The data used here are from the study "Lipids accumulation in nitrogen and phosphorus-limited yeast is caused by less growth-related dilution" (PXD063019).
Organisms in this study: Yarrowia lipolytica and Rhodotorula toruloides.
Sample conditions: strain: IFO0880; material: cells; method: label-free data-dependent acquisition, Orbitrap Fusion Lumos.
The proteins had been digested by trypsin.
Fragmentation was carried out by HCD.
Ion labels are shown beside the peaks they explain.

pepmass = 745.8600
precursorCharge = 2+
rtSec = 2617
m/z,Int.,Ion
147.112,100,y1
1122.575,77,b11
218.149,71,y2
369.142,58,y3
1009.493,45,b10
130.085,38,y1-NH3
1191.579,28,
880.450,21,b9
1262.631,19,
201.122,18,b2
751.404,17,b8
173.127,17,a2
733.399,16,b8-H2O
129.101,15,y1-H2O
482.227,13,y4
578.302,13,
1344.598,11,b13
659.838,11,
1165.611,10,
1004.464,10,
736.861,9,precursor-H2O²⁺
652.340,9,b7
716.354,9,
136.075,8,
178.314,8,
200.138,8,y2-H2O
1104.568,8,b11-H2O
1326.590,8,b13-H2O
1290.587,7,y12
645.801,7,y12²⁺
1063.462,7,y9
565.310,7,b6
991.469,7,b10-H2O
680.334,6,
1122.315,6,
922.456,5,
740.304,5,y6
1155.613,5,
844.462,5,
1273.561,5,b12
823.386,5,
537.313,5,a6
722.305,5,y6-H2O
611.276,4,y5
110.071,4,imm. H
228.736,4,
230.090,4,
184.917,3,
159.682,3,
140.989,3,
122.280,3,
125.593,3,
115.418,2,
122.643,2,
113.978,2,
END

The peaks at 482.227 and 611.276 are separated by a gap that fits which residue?
Measured gap 129.049 versus residue mass 129.043: a match to glutamate (E).

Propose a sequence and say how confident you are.
  SIVGAHSVEELC(triox)AK	90%

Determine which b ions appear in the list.
b2, b6, b7, b8, b9, b10, b11, b12 and b13.